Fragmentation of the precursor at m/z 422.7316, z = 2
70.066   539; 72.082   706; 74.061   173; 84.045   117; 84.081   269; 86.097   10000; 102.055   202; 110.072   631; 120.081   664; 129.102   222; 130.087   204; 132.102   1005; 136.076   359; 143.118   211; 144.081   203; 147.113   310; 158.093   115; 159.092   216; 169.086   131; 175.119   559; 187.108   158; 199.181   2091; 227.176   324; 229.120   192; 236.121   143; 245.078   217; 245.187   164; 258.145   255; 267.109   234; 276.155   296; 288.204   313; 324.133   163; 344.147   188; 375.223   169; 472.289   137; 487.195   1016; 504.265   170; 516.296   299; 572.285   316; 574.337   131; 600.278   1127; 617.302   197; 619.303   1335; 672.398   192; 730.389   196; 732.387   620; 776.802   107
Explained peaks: 132.102 -> y1 +L | 245.187 -> y2 +L | 267.109 -> b2 +HE | 324.133 -> b3 +G | 487.195 -> b4 +Y | 600.278 -> b5 +L | 227.176 -> y2-H2O | 572.285 -> a5 | 84.045 -> imm(E-H2O) | 86.097 -> imm(L/I) | 102.055 -> imm(E) | 110.072 -> imm(H) | 136.076 -> imm(Y)
Putative IDs: {"HEGYLLL": "90%"}
Modifications: none; Share of listed intensity explained: 57%; Bond coverage: 5 of 6; Precursor neutral mass: 843.449 Da

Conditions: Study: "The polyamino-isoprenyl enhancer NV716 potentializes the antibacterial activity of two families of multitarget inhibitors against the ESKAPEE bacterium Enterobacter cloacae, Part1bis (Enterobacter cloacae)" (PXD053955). Organism: Enterobacter cloacae. Conditions of this sample: strain: ATCC 23355; material: cell lysate; extract: streptavidin enrichment of click-labelled proteins. Protease used: trypsin. Acquisition instrument: Q Exactive Plus. Note that fragments of known charge are reported as if singly charged.